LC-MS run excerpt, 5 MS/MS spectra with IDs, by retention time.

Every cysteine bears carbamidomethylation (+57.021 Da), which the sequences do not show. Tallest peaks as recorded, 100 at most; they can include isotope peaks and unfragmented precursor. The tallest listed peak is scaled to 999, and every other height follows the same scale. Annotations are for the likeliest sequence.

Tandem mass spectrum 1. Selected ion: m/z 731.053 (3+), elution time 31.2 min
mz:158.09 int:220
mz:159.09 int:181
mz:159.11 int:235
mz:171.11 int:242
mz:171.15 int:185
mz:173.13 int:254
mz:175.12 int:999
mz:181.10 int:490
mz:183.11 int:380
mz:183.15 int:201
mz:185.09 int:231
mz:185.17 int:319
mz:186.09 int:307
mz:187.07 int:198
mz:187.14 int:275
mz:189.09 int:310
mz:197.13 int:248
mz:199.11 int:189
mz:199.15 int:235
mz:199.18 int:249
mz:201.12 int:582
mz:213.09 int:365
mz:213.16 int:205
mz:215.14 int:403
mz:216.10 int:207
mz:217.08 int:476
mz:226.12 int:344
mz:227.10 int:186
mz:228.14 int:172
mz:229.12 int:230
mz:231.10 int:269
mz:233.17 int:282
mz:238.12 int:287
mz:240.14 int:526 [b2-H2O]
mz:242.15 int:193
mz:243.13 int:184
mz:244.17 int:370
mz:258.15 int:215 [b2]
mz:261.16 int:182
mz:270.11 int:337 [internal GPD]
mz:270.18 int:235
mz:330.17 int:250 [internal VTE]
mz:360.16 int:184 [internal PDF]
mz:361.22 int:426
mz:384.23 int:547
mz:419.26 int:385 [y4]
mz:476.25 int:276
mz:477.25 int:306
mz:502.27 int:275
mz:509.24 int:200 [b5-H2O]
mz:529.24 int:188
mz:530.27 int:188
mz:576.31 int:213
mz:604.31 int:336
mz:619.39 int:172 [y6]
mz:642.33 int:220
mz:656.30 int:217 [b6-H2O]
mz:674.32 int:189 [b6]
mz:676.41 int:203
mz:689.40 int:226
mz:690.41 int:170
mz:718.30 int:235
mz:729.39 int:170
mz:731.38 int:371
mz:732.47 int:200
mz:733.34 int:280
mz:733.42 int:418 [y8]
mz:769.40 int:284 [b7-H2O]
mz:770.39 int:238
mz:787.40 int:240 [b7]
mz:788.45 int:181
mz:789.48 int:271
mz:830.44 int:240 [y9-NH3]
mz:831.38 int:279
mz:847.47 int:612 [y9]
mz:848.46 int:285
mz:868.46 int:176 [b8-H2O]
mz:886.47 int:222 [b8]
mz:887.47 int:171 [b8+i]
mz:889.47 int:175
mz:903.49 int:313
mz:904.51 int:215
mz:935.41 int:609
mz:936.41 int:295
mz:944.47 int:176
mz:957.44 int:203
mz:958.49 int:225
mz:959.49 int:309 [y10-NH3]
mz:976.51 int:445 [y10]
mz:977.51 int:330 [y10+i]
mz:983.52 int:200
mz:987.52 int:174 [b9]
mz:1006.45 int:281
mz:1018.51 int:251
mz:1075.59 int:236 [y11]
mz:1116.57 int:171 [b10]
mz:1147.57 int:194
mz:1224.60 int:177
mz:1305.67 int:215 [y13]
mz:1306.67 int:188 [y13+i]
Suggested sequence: EKGPDFLVTEVENGGSLGSKK (near certain, 99%)
Mods: none
Theoretical neutral mass: 2190.1168 Da
Backbone bonds with an ion: 11 of 20
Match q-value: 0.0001
Source protein: Pyruvate kinase (PKM, A0A286Y0L7)

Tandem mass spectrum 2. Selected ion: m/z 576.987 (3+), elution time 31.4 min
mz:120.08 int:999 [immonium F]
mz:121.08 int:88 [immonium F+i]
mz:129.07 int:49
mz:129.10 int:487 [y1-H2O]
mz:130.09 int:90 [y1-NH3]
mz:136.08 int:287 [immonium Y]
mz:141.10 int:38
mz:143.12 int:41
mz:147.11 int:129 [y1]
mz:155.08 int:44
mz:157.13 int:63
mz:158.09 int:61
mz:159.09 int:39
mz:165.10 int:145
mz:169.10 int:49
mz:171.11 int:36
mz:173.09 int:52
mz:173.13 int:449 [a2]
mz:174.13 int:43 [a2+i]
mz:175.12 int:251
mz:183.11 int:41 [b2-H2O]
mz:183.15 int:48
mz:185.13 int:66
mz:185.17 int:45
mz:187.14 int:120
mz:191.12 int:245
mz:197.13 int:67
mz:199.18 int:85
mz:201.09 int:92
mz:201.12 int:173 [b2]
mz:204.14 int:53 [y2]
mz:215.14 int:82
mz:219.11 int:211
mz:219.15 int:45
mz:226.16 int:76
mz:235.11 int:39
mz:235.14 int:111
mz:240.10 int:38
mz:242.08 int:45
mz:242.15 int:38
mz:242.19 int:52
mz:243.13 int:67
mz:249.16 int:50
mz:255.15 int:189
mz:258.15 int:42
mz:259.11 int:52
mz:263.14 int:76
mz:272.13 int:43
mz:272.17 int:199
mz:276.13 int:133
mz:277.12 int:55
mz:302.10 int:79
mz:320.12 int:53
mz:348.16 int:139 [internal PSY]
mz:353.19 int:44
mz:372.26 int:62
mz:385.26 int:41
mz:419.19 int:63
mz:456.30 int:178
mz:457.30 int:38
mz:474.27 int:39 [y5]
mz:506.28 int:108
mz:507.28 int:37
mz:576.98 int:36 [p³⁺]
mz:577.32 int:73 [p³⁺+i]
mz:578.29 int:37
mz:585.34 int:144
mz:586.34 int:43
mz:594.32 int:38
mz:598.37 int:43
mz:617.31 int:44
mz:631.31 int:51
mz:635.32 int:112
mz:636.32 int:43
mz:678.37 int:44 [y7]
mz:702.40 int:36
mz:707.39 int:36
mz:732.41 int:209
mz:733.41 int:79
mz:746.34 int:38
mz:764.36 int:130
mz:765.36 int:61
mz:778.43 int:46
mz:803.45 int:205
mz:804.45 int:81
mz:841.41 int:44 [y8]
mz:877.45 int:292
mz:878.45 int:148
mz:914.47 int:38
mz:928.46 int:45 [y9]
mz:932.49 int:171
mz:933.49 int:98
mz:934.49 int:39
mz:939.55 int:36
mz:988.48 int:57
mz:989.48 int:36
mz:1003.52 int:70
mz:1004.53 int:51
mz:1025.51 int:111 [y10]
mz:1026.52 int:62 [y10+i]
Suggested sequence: SIVYLKPSYGFGNVGK (near certain, 99%)
Mods: none
Theoretical neutral mass: 1727.9247 Da
Backbone bonds with an ion: 8 of 15
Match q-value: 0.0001
Source protein: peptidylprolyl isomerase (FKBP4, H0UYL6)

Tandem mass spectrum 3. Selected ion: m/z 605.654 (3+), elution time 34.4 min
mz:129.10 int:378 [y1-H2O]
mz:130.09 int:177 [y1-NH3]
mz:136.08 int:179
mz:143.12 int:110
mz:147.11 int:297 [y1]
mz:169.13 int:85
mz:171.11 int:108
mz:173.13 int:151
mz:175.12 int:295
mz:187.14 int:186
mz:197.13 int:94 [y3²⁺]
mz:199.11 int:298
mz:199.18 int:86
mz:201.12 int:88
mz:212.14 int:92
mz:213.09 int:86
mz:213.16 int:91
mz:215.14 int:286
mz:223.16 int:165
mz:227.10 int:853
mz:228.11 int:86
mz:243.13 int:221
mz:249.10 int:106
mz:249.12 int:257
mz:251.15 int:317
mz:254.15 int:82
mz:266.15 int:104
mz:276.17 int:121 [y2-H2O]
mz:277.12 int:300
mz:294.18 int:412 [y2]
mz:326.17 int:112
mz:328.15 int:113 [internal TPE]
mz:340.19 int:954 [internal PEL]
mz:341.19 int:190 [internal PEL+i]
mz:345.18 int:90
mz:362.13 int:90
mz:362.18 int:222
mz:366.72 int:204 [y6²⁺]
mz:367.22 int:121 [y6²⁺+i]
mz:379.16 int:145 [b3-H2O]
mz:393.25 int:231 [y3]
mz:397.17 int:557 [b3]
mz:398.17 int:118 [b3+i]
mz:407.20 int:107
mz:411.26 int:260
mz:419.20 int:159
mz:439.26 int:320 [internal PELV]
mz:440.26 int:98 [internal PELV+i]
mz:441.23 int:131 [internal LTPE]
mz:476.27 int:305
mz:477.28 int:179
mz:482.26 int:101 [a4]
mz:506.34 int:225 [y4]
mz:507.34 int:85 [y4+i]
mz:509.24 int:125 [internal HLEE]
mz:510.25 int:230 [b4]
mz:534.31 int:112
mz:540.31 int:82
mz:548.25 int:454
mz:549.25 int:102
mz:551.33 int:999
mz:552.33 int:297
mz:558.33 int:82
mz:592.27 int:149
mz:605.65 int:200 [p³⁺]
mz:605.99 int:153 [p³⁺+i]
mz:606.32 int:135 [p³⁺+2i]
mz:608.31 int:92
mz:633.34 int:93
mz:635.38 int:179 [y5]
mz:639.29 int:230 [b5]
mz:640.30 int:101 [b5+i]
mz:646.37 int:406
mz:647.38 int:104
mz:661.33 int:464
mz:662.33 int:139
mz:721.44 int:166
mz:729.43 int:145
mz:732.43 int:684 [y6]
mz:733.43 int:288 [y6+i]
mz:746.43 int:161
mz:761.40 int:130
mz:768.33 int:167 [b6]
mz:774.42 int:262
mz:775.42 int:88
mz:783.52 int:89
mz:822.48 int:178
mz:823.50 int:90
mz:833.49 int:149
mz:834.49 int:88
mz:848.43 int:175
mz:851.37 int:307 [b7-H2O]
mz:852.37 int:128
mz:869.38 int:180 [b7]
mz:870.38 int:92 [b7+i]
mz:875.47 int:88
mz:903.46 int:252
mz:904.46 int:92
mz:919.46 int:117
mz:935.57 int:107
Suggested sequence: MQHLEETLTPELVFK (near certain, 99%)
Mods: none
Theoretical neutral mass: 1813.9284 Da
Backbone bonds with an ion: 11 of 14
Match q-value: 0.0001
Source protein: Serine proteinase inhibitor A3K (SERPINA3K, P22323)

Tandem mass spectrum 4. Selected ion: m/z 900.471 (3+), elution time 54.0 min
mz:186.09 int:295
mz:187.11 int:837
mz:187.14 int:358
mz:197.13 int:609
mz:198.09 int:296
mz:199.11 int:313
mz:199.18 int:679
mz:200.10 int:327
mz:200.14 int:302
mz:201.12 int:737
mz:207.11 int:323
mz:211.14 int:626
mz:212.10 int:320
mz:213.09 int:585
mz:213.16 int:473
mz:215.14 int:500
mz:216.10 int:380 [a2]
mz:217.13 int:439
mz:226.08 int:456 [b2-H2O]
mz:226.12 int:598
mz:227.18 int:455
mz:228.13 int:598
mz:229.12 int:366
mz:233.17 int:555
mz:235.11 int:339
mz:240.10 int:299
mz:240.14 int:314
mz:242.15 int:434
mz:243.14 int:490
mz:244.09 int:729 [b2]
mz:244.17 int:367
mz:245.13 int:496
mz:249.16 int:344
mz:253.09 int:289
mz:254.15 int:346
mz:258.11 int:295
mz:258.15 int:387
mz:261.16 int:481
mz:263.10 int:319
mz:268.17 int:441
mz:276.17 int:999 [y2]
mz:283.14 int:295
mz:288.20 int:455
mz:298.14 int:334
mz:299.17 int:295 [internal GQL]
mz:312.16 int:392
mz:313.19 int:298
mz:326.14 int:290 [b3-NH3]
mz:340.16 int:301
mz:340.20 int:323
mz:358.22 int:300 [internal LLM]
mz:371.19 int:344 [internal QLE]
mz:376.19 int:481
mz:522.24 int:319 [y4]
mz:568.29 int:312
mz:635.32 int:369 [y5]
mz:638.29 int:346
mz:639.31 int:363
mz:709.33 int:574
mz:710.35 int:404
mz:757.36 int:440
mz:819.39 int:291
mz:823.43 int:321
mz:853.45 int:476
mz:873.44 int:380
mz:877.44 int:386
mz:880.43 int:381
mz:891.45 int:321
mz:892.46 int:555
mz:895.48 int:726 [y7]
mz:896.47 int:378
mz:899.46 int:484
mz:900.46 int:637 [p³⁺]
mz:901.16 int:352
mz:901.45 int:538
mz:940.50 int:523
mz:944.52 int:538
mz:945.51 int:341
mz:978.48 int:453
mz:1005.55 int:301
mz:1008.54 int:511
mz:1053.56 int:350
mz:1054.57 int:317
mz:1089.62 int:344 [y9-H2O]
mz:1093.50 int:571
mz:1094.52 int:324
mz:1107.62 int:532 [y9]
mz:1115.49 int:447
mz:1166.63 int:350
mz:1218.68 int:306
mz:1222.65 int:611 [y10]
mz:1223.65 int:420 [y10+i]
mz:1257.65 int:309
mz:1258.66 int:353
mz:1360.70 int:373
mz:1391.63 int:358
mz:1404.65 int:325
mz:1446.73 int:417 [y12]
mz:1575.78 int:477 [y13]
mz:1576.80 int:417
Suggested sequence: QDVGQLEQLIESHDVIFLLMDTR (very likely, 90%)
Mods: none
Theoretical neutral mass: 2698.3636 Da
Backbone bonds with an ion: 9 of 22
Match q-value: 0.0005
Source protein: Ubiquitin-like modifier-activating enzyme ATG7 (ATG7, A0A286XDX7)

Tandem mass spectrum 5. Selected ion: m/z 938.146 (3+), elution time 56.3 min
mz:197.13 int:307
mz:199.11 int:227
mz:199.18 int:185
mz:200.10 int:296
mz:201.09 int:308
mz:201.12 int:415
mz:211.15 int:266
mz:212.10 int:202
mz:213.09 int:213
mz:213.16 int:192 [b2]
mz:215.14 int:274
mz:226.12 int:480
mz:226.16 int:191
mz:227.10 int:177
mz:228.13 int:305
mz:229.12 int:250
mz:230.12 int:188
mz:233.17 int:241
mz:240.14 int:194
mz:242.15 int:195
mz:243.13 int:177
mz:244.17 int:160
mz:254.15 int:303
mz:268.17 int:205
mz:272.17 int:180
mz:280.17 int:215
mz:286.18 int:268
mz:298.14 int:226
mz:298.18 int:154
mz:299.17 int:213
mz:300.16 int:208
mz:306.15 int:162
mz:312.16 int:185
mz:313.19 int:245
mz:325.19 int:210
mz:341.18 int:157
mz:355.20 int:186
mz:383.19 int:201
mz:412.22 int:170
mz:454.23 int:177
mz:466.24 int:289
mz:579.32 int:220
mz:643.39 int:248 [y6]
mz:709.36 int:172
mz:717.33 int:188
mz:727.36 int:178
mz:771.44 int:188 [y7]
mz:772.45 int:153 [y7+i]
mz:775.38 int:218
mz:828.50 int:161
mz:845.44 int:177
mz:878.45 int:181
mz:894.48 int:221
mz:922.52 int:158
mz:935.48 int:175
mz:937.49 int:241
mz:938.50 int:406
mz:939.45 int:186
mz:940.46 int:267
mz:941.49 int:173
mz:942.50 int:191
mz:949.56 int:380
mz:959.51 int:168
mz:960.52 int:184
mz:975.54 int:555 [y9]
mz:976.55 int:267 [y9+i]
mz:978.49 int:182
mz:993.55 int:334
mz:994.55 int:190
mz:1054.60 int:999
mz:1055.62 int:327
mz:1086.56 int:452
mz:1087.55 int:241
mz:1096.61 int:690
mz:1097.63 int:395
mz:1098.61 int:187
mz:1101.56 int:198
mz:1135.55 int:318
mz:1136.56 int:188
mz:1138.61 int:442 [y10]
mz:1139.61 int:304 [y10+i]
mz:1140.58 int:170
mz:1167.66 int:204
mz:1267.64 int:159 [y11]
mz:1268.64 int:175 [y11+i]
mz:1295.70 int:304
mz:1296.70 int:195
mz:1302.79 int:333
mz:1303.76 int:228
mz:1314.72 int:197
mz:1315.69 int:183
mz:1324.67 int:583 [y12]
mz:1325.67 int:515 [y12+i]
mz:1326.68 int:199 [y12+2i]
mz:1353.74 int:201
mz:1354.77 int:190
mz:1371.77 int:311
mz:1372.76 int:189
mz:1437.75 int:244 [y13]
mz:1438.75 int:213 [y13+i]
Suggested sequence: LVQQNCELFDKLGEYGFQNALAVR (very likely, 90%)
Mods: only the fixed ones
Theoretical neutral mass: 2811.4014 Da
Backbone bonds with an ion: 8 of 23
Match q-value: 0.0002
Source protein: Albumin (ALB, Q6WDN9)

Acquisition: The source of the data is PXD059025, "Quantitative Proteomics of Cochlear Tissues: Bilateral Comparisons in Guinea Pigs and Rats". The study's record names Rattus norvegicus and Cavia porcellus. The sample: run type: fraction series; material: cochlea (whole tissue); health: healthy; extract: SDS-PAGE in-gel trypsin digest; fraction: gel slice 4. Proteolytic enzyme: trypsin. Tandem mass spectra were obtained on Q Exactive by means of HCD fragmentation.